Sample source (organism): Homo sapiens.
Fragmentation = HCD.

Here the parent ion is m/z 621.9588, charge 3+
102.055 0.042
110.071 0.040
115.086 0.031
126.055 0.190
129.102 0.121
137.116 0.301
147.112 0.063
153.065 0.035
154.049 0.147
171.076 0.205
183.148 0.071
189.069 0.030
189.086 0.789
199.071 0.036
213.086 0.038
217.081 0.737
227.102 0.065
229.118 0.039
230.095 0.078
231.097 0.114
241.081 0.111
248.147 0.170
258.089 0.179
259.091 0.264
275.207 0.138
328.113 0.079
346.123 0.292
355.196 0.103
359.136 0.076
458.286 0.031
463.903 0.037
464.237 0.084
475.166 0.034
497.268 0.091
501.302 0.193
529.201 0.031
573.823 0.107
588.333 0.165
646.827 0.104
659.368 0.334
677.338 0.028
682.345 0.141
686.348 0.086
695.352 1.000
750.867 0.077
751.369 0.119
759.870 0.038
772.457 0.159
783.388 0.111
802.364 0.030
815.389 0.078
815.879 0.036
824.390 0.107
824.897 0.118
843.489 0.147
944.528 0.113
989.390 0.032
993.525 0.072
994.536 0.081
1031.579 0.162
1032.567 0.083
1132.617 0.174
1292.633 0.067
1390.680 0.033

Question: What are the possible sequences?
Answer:
1. SEEEPC(cam)TSTAIASPEKK	99%

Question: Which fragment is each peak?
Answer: 147.112 (y1), 275.207 (y2), 501.302 (y4), 588.333 (y5), 659.368 (y6), 772.457 (y7), 843.489 (y8), 944.528 (y9), 1031.579 (y10), 1132.617 (y11), 1292.633 (y12), 646.827 (y12++), 695.352 (y13++), 759.870 (y14++), 824.390 (y15++), 217.081 (b2), 346.123 (b3), 475.166 (b4), 129.102 (y1-H2O), 686.348 (y13-H2O++), 750.867 (y14-H2O++), 751.369 (y14-NH3++), 815.389 (y15-H2O++), 815.879 (y15-NH3++), 199.071 (b2-H2O), 328.113 (b3-H2O), 189.086 (a2), 227.102 (EP internal), 230.095 (PC(cam)-CO internal), 231.097 (EE-CO internal), 241.081 (EE-H2O internal), 258.089 (PC(cam) internal), 259.091 (EE internal), 355.196 (PEK internal), 359.136 (PC(cam)T internal), 102.055 (Imm-E), 824.897 (y15++ M+1)

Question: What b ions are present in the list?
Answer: b2, b3 and b4.